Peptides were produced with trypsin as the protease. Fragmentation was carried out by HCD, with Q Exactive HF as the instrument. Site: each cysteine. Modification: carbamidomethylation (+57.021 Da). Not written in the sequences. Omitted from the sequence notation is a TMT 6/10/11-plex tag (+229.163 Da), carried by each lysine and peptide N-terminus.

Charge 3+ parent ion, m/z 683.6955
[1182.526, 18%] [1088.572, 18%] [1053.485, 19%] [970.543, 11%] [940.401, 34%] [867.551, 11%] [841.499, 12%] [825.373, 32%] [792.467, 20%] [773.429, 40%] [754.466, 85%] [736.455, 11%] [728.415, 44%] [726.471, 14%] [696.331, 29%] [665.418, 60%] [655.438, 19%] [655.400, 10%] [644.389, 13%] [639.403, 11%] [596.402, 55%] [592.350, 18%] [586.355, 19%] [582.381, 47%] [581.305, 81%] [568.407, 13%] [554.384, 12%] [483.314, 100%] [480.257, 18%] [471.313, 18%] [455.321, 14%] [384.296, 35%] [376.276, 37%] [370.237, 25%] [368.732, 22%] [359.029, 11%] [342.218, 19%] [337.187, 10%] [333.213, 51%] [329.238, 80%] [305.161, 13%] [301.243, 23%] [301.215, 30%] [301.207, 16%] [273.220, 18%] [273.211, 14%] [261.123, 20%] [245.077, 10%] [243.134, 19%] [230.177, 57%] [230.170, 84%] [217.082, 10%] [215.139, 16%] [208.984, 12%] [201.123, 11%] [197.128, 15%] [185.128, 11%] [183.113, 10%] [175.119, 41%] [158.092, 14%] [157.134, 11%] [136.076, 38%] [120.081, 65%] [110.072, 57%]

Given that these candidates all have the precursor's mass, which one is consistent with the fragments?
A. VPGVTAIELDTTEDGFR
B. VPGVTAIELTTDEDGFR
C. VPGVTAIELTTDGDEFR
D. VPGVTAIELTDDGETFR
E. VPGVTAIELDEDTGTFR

(E)
Per candidate, the matched b and y ions number 10 for A, 9 for B, 9 for C, 9 for D and 13 for E.

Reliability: very high, 99%
Interpreted peaks:
b3: 483.314
b6: 754.466
cleaved tag: 230.170
y5: 581.305
b1: 329.238
imm(F): 120.081
b5-H2O: 665.418
b4: 582.381
y1: 175.119
y8: 940.401
y7: 825.373
y6: 696.331
a1: 301.243
IE internal: 243.134
y9: 1053.485
y10: 1182.526
y4: 480.257
IE-CO internal: 215.139
a6: 726.471
a3: 455.321
y1-NH3: 158.092
y2-NH3: 305.161
a4: 554.384
VT internal: 201.123
AI-CO internal: 157.134
b6-H2O: 736.455
AI internal: 185.128
b7: 867.551
VT-H2O internal: 183.113
DE internal: 245.077
DT internal: 217.082